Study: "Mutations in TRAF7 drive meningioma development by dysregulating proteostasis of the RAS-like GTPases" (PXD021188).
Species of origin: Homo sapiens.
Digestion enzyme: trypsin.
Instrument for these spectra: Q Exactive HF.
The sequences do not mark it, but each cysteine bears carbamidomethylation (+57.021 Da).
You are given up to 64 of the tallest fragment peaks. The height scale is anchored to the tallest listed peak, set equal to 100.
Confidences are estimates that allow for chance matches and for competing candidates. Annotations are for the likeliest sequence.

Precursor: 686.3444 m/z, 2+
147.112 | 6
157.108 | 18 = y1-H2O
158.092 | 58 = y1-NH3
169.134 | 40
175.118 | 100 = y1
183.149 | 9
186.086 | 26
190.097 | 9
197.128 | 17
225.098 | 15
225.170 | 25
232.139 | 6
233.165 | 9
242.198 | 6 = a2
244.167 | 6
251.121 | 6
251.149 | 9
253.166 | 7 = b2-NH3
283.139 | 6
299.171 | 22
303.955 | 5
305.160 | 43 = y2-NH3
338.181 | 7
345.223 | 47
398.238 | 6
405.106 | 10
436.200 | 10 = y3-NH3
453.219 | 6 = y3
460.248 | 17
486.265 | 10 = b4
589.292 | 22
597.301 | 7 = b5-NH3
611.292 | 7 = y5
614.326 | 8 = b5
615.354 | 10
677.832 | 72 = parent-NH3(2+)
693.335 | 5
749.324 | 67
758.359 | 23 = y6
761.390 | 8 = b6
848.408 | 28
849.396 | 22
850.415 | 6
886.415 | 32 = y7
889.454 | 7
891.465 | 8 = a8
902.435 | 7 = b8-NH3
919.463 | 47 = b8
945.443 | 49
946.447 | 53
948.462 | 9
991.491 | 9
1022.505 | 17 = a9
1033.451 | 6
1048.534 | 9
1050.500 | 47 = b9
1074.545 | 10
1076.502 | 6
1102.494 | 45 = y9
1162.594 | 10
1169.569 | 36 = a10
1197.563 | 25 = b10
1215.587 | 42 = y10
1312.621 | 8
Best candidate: RISEQFSAMFR 99%
Chemical formula: C60H94N18O17S
Monoisotopic mass: 1370.6765 Da
Matched intensity: 52%
Bonds covered: 8 of 10
Protein match: Tubulin beta-6 chain (TUBB6, Q9BUF5)
Protein positions: 380-390
Taxon: Homo sapiens
Order taken from the database: S3-E4, S7-A8